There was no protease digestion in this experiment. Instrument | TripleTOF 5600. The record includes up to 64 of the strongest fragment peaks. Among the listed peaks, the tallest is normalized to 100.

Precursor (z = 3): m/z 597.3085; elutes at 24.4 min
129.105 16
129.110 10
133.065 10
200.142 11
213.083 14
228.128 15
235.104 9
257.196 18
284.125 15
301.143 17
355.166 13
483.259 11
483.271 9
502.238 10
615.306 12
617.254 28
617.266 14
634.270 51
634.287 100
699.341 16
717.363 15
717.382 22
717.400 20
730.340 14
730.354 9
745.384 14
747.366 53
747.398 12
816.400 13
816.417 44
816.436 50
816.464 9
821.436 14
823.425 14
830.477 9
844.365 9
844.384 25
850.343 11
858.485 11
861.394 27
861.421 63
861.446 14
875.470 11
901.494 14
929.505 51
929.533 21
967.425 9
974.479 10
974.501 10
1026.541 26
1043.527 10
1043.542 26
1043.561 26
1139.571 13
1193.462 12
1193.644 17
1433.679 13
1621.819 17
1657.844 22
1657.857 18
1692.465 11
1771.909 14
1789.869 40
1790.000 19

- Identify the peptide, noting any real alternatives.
  APDAKSFVLNLGKDSNN [99%]

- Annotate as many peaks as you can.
  133.065  y1
200.142  internal-AK
284.125  b3
355.166  b4
483.259  b5
617.254  y6-NH3
634.287  y6
699.341  b7-H2O
717.363  b7
730.340  y7-NH3
745.384  y14-NH3++
747.366  y7
816.417  b8
844.384  y8-NH3
861.394  y8
929.505  b9
974.501  y9
1026.541  b10-NH3
1043.561  b10
1621.819  y15
1657.857  b16

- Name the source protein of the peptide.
  Galectin-1 (LGALS1, P09382), residues 25 to 41.

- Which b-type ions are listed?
  b3, b4, b5, b7, b8, b9, b10 and b16.